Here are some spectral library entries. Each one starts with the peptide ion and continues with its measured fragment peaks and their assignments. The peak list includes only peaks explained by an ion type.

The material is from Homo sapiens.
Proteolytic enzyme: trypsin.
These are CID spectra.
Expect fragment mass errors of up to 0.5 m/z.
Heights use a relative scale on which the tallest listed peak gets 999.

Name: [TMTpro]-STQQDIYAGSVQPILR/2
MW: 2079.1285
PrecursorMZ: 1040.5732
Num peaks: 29
392.44 133 b1
493.48 70 b2
498.46 211 y4
621.48 174 b3
622.49 69 b3 13C
626.58 171 y5
725.62 62 y6
749.68 107 b4
812.67 84 y7
864.65 999 b5
865.59 637 b5 13C
869.73 370 y8
940.73 329 y9
941.79 236 y9 13C
949.85 54 a6
977.72 336 b6
978.72 215 b6 13C
1103.89 377 y10
1140.83 230 b7
1141.82 184 b7 13C
1211.96 209 b8
1217.07 721 y11
1332.07 138 y12
1355.97 61 b10
1443.07 68 y13-NH3
1444.07 71 y13-NH3 13C
1455.17 76 b11
1460.06 96 y13
1583.17 162 b12
Reliability: 99%

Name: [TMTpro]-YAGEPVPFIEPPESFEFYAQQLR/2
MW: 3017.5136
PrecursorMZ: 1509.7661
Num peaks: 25
468.33 61 b1
539.34 129 b2
725.56 491 b4
726.76 123 b4 13C
822.65 82 b5
893.68 191 a6
921.69 637 b6
922.65 293 b6 13C
925.76 90 y7
1054.72 77 y8
1165.91 171 b8
1166.87 76 b8 13C
1278.96 158 b9
1289.05 116 y10
1289.93 117 y10 13C
1380.02 37 a10
1407.99 681 b10
1409.06 445 b10 13C
1595.00 78 y13-NH3
1612.12 999 y13
1613.16 999 y13 13C
1723.21 56 y14-H2O
1741.16 259 y14
1742.21 272 y14 13C
1854.31 60 y15
Reliability: 99%